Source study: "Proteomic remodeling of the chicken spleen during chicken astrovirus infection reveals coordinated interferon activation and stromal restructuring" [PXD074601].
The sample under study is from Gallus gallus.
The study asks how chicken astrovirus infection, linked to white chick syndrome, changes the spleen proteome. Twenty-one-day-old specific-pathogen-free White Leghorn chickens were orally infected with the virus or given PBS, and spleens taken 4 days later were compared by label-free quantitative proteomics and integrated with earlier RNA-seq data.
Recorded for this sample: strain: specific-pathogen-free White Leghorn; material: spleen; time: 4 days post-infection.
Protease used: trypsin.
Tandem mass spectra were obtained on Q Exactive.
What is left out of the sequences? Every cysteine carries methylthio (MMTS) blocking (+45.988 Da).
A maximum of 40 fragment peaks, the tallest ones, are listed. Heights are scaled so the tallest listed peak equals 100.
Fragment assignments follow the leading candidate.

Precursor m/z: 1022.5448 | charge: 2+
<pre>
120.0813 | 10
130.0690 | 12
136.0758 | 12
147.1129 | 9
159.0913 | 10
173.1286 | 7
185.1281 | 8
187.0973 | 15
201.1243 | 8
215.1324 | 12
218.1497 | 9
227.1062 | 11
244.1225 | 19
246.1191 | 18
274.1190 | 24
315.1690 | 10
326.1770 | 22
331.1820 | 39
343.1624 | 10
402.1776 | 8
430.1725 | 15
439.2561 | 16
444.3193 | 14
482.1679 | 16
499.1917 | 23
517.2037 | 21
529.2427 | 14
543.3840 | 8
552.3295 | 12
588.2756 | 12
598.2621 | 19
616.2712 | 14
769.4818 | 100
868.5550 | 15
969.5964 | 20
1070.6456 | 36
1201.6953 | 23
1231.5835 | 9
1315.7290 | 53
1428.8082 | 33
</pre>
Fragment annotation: 147.1129 y1 | 218.1497 y2 | 444.3193 y4 | 543.3840 y5 | 769.4818 y7 | 868.5550 y8 | 969.5964 y9 | 1070.6456 y10 | 1201.6953 y11 | 1315.7290 y12 | 1428.8082 y13 | 274.1190 b2 | 402.1776 b4 | 517.2037 b5 | 616.2712 b6 | 201.1243 y2-NH3 | 499.1917 b5-H2O | 598.2621 b6-H2O | 588.2756 a6 | 185.1281 int(LA) | 343.1624 int(GADV) | 430.1725 int(WGAD) | 439.2561 int(PEVI) | 159.0913 imm W
Putative peptide: SWGADVINMTTVPEVILAK
Confidence in the match: 0.99
Lower-ranked matches: none
Elemental formula: C92H150N22O28S
Theoretical neutral mass: 2043.0711 Da
Intensity explained: 68%
Bond coverage: 14 of 18
From protein: S-methyl-5'-thioadenosine phosphorylase (MTAP, A0A8V0X6U4)
Position in protein: 200-218